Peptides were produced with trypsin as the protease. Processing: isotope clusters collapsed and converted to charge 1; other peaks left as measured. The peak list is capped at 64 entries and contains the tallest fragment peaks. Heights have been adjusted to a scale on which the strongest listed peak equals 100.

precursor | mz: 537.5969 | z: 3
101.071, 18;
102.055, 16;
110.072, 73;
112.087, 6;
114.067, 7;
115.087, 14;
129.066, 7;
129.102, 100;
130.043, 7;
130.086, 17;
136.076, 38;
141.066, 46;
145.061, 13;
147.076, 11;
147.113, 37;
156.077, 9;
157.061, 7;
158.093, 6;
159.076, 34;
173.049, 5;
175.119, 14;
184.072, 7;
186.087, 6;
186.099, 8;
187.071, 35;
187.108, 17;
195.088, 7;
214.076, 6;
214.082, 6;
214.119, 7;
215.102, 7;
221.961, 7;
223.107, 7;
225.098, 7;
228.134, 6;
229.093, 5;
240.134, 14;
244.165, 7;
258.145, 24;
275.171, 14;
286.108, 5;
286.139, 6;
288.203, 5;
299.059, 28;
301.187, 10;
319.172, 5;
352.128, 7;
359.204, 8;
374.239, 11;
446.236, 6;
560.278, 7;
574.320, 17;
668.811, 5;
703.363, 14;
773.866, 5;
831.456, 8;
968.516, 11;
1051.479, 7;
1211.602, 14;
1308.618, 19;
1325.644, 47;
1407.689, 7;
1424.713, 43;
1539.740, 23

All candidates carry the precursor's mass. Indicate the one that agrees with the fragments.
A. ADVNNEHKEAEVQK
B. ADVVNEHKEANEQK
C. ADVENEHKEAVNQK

Answer: A, ADVNNEHKEAEVQK. b and y ions matched to peaks: 14 for A, 8 for B and 8 for C.

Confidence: firm
Labelled peaks:
147.113  y1
275.171  y2
374.239  y3
574.320  y5
703.363  y6
831.456  y7
968.516  y8
1211.602  y10
1325.644  y11
1424.713  y12
1539.740  y13
187.071  b2
286.139  b3
668.811  b12++
129.102  y1-H2O
130.086  y1-NH3
1308.618  y11-NH3
1407.689  y12-NH3
159.076  a2
258.145  a3
187.108  DV-CO internal
214.119  VN internal
215.102  DV internal
228.134  VQ internal
229.093  NN internal
101.071  Q immonium
102.055  E immonium
110.072  H immonium